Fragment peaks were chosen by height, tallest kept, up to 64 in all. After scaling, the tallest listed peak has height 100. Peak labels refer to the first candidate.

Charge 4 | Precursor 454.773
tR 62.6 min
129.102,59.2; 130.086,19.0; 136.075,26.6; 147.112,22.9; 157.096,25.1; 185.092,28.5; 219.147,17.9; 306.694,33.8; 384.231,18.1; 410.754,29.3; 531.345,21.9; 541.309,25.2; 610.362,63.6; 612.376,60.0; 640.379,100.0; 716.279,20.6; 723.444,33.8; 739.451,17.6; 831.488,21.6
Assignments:
ion	m/z
y1	147.11
y5	531.35
y8	831.49
b5	541.31
b6	640.38
b7	739.45
y1-H2O	129.10
y1-NH3	130.09
b8-H2O^2	410.75
Rank 1: VIRDGVVVFDGKLASLK [probable]
Molecular formula: C83H142N22O23
Matched intensity: 49%
Bonds covered: 6 of 16
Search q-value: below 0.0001
Protein match: Translation initiation factor IF-2 (infB, Q8DVP9)
Position in protein: 859-875
Protein's organism: Streptococcus mutans

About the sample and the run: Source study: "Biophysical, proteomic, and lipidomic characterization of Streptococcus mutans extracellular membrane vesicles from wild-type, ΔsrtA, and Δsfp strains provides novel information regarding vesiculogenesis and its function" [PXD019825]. The specimen is from Streptococcus mutans serotype C. The peptides result from digestion with trypsin. MS used: Q Exactive HF.